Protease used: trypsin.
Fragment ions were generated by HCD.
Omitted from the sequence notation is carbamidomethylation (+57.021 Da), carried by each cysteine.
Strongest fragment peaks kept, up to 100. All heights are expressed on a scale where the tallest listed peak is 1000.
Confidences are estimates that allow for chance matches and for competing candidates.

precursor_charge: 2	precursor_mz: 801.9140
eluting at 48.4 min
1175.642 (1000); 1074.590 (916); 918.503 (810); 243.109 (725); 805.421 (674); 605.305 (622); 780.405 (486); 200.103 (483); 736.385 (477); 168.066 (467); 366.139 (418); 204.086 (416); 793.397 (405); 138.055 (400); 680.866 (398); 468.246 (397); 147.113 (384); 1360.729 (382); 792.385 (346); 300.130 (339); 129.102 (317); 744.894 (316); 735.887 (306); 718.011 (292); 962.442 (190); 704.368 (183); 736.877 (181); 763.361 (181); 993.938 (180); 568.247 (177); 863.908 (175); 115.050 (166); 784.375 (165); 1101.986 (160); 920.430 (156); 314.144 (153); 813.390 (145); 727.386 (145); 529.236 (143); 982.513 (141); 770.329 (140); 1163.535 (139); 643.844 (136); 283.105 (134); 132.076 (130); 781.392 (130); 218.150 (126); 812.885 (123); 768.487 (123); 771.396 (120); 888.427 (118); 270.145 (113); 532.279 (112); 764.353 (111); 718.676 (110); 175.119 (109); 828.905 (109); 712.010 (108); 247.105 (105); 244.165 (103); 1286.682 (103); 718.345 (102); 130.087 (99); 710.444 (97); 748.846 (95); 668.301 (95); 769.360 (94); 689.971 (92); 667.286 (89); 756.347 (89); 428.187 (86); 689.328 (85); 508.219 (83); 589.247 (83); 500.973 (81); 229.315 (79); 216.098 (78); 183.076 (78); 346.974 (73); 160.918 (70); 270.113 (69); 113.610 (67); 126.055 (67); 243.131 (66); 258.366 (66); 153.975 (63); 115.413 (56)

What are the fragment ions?
y1 +K = 147.113; y2 +A = 218.150; y4 +SY = 468.246; y5 +H = 605.305; y6 +V = 704.368; y7 +T = 805.421; y8 +L = 918.503; y10 +GV = 1074.590; y11 +T = 1175.642; y13 +GQ = 1360.729; y13++ = 680.866; y14++ +Q = 744.894; b1 +[+43.0058]-A = 115.050; b2 +Q = 243.109; b3 +G = 300.130; b4 +Q = 428.187; b5 +T = 529.236; y1-H2O = 129.102; y1-NH3 = 130.087; y12-NH3 = 1286.682; y12-NH3++ = 643.844; y14-H2O++ = 735.887; y14-NH3++ = 736.385; b3-NH3 = 283.105; b6-H2O = 568.247; b7-NH3 = 668.301; b8-H2O = 780.405; b8-NH3 = 781.392; parent-NH3++ = 793.397; internal-QGQ = 314.144

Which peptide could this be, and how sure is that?
[+43.0058]-AQGQTGVLTVHSYAK
Posterior probability: 99%
Next best: -

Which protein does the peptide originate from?
Lysine-specific demethylase 4A (KDM4A, O75164), residues 535 to 549.